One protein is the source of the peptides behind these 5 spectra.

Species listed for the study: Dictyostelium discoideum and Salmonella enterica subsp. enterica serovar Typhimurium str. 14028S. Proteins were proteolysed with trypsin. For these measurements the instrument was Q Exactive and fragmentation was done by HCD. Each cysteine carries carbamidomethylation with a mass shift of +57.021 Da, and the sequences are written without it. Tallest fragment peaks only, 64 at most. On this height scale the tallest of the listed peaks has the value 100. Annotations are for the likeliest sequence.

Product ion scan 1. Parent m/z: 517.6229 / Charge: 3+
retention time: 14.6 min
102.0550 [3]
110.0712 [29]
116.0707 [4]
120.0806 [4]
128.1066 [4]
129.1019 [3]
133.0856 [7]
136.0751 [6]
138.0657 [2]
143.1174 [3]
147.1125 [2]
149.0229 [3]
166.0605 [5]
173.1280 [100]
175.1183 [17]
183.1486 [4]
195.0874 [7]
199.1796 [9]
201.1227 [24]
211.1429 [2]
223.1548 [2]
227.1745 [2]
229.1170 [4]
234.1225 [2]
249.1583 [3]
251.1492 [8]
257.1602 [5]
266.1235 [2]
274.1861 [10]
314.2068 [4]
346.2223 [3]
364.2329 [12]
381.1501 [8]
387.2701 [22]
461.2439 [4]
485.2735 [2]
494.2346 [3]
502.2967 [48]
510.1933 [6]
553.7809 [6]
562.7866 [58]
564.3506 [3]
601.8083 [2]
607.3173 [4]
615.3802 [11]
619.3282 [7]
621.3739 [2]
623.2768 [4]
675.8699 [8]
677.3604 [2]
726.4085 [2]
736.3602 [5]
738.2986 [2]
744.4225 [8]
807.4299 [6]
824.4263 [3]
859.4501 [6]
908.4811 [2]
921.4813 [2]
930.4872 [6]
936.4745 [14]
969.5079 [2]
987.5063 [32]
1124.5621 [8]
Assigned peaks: 175.1183 -> y1; 274.1861 -> y2; 387.2701 -> y3; 502.2967 -> y4; 615.3802 -> y5; 744.4225 -> y6; 859.4501 -> y7; 930.4872 -> y8; 987.5063 -> y9; 1124.5621 -> y10; 562.7866 -> y10^2; 619.3282 -> y11^2; 675.8699 -> y12^2; 201.1227 -> b2; 314.2068 -> b3; 564.3506 -> b5; 621.3739 -> b6; 807.4299 -> b8; 936.4745 -> b9; 257.1602 -> y2-NH3; 485.2735 -> y4-NH3; 726.4085 -> y6-H2O; 553.7809 -> y10-H2O^2; 173.1280 -> a2; 908.4811 -> a9; 195.0874 -> int HG; 199.1796 -> int LI-CO; 223.1548 -> int IH-CO; 227.1745 -> int LI; 229.1170 -> int ID; 251.1492 -> int IH; 266.1235 -> int HGA; 364.2329 -> int IIH; 381.1501 -> int HGAD; 102.0550 -> imm(E); 110.0712 -> imm(H)
Match: SLIIHGADEIDIVR
Confidence: 99%
Alternatives: -

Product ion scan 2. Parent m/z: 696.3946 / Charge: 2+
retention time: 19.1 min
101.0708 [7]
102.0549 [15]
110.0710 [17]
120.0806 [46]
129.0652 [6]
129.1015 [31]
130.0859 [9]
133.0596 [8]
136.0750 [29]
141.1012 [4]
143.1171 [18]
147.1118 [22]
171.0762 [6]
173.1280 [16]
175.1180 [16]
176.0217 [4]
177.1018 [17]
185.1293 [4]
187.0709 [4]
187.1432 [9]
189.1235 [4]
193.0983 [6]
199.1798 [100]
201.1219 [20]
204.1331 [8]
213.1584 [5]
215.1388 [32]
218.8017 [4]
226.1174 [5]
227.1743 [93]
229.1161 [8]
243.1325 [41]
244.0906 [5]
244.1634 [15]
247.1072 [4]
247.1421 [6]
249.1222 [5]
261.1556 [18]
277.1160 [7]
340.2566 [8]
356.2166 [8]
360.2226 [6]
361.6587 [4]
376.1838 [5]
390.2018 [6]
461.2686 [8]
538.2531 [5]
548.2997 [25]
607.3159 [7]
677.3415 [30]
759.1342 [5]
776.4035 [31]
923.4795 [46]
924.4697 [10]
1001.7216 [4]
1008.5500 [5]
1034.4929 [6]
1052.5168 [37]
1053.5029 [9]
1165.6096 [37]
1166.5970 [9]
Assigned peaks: 147.1118 -> y1; 261.1556 -> y2; 360.2226 -> y3; 461.2686 -> y4; 548.2997 -> y5; 677.3415 -> y6; 776.4035 -> y7; 923.4795 -> y8; 1052.5168 -> y9; 1165.6096 -> y10; 227.1743 -> b2; 340.2566 -> b3; 129.1015 -> y1-H2O; 130.0859 -> y1-NH3; 199.1798 -> a2; 173.1280 -> int TV-CO; 201.1219 -> int TV; 215.1388 -> int LE-CO; 229.1161 -> int VE; 243.1325 -> int LE; 247.1421 -> int FV; 249.1222 -> int EF-CO; 277.1160 -> int EF; 356.2166 -> int LLE; 376.1838 -> int EFV; 390.2018 -> int LEF; 102.0549 -> imm(E); 120.0806 -> imm(F)
Match: LLLEFVESTVNK
Confidence: 99%
Alternatives: -

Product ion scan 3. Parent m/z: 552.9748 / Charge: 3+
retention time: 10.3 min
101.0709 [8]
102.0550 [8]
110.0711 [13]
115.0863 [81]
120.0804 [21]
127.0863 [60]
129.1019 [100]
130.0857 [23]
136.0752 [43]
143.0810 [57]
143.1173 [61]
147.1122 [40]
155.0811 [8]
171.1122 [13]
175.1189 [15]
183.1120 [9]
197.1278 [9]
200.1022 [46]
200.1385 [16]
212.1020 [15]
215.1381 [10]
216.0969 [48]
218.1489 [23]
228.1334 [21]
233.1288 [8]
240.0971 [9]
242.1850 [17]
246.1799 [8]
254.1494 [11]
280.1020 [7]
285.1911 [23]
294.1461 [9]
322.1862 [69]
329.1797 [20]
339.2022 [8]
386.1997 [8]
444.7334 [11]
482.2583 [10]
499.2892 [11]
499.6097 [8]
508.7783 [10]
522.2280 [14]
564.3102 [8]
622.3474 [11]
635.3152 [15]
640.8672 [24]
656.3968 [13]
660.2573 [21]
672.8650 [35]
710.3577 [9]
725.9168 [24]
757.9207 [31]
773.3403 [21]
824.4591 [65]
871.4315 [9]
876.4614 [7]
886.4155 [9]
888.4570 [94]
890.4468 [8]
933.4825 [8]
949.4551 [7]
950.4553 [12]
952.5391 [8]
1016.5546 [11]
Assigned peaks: 147.1122 -> y1; 294.1461 -> y2; 522.2280 -> y4; 635.3152 -> y5; 888.4570 -> y8; 444.7334 -> y8^2; 1016.5546 -> y9; 508.7783 -> y9^2; 622.3474 -> y11^2; 672.8650 -> y12^2; 757.9207 -> y14^2; 143.0810 -> b2; 200.1022 -> b3; 129.1019 -> y1-H2O; 130.0857 -> y1-NH3; 824.4591 -> y8-CH4SO; 871.4315 -> y8-NH3; 640.8672 -> y12-CH4SO^2; 725.9168 -> y14-CH4SO^2; 115.0863 -> a2; 254.1494 -> int PGV; 329.1797 -> int LTN; 386.1997 -> int GLTN
Match: AAGLTNLKPGVLNNM[Oxidation]K
Confidence: 99%
Alternatives: -

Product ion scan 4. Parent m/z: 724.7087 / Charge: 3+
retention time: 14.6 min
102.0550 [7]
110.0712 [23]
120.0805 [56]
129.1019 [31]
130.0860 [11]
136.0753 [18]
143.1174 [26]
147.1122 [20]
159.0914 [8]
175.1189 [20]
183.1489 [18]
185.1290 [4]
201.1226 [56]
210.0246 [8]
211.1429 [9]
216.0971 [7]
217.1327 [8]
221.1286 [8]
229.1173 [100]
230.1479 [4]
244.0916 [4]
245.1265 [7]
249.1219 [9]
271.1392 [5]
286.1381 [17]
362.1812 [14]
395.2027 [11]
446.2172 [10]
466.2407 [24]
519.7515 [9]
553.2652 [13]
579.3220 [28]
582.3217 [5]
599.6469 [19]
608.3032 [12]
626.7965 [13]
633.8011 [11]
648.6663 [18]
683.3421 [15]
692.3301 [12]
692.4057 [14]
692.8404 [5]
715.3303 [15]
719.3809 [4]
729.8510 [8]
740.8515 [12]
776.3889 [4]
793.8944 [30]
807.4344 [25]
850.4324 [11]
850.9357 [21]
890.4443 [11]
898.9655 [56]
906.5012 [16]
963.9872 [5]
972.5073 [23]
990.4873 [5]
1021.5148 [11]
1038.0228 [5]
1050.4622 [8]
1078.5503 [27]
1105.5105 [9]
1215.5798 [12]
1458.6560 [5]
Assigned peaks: 175.1189 -> y1; 395.2027 -> y3; 466.2407 -> y4; 579.3220 -> y5; 692.4057 -> y6; 807.4344 -> y7; 906.5012 -> y8; 1078.5503 -> y10; 608.3032 -> y11^2; 729.8510 -> y13^2; 793.8944 -> y14^2; 850.4324 -> y15^2; 898.9655 -> y16^2; 599.6469 -> y16^3; 972.5073 -> y17^2; 648.6663 -> y17^3; 229.1173 -> b2; 633.8011 -> b11^2; 683.3421 -> b12^2; 740.8515 -> b13^2; 890.4443 -> y16-NH3^2; 963.9872 -> y17-NH3^2; 990.4873 -> b18-H2O^2; 201.1226 -> a2; 183.1489 -> int PI-CO; 185.1290 -> int IA; 211.1429 -> int PI; 216.0971 -> int NE-CO; 217.1327 -> int FP-CO; 244.0916 -> int NE; 245.1265 -> int FP; 582.3217 -> int PIKNE; 719.3809 -> int PIKNEH; 102.0550 -> imm(E); 110.0712 -> imm(H); 120.0805 -> imm(F); 136.0753 -> imm(Y); 850.9357 -> y15^2+i
Match: VEFPIKNEHGDVDIIAGYR
Confidence: 99%
Alternatives: -

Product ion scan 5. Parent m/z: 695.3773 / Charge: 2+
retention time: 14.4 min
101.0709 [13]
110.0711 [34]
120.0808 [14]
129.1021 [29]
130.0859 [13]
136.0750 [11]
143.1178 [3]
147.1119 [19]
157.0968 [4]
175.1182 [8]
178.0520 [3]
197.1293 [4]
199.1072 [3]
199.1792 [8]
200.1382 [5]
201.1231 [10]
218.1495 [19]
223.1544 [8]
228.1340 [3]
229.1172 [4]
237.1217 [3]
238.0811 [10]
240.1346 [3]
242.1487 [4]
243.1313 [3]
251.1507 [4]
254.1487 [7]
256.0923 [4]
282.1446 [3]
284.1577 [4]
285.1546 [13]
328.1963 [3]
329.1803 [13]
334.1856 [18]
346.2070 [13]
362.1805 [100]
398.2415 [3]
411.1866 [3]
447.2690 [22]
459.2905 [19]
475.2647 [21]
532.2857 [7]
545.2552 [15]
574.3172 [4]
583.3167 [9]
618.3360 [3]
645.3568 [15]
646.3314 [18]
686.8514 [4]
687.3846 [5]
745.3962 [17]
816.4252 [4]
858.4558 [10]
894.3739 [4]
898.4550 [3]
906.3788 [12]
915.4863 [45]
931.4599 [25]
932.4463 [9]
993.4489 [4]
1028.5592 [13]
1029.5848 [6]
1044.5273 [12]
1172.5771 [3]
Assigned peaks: 147.1119 -> y1; 218.1495 -> y2; 346.2070 -> y3; 459.2905 -> y4; 574.3172 -> y5; 645.3568 -> y6; 915.4863 -> y9; 583.3167 -> y11^2; 362.1805 -> b3; 475.2647 -> b4; 532.2857 -> b5; 646.3314 -> b6; 745.3962 -> b7; 816.4252 -> b8; 931.4599 -> b9; 129.1021 -> y1-H2O; 130.0859 -> y1-NH3; 200.1382 -> y2-H2O; 201.1231 -> y2-NH3; 328.1963 -> y3-H2O; 329.1803 -> y3-NH3; 898.4550 -> y9-NH3; 197.1293 -> a2; 334.1856 -> a3; 447.2690 -> a4; 618.3360 -> a6; 223.1544 -> int IH-CO; 229.1172 -> int DI; 242.1487 -> int IQ; 251.1507 -> int IH; 285.1546 -> int IGN; 101.0709 -> imm(Q); 110.0711 -> imm(H)
Match: [Gln->pyro-Glu]-QIHIGNVADIQAK
Confidence: 99%
Alternatives: -

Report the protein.
Glutamate dehydrogenase, mitochondrial (gluD, Q54KB7, Dictyostelium discoideum).

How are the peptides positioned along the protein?
AAGLTNLKPGVLNNMK (50-65), VEFPIKNEHGDVDIIAGYR (73-91), QIHIGNVADIQAK (343-355), LLLEFVESTVNK (421-432), SLIIHGADEIDIVR (440-453).

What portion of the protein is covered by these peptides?
74 of 502 residues; coverage 15%.